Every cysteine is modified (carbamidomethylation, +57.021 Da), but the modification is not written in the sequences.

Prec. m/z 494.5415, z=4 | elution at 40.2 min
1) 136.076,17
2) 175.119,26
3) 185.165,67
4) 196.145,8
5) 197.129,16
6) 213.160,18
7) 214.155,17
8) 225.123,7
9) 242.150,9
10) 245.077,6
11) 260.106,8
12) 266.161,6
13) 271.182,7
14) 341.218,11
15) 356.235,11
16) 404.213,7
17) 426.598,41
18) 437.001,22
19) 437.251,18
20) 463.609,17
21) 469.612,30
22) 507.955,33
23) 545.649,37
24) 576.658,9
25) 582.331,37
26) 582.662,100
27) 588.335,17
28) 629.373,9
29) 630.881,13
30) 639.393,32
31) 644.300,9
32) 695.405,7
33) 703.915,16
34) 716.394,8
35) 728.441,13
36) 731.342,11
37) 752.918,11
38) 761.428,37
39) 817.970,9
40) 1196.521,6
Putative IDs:
- VIQIDEPALREGLPLRR [0.99]
Molecular formula: C87H151N27O25
Error: -0.3 ppm
Explained intensity: 58%
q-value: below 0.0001
Protein match: 5-methyltetrahydropteroyltriglutamate--homocysteine methyltransferase (metE, Q0K0V6)
Position in protein: 596-612
Marked peaks:
175.119 → y1
271.182 → y4^2
356.235 → y6^2
639.393 → y11^2
426.598 → y11^3
703.915 → y12^2
469.612 → y12^3
761.428 → y13^2
507.955 → y13^3
817.970 → y14^2
545.649 → y14^3
588.335 → y15^3
213.160 → b2
341.218 → b3
630.881 → y11-NH3^2
695.405 → y12-NH3^2
752.918 → y13-NH3^2
185.165 → a2
214.155 → internal IQ-CO
242.150 → internal IQ
245.077 → internal DE

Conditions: The material is from Cupriavidus necator H16. Experimental condition: strain: H16 (DSM 428); genome: GCA_000009285.2; material: whole cells; setting: chemostat steady state; medium: minimal medium, ammonium limitation (fructose carbon source); dilution rate: 0.20 per hour. Proteins were digested with trypsin. The instrument was Q Exactive HF, and the fragmentation method was HCD.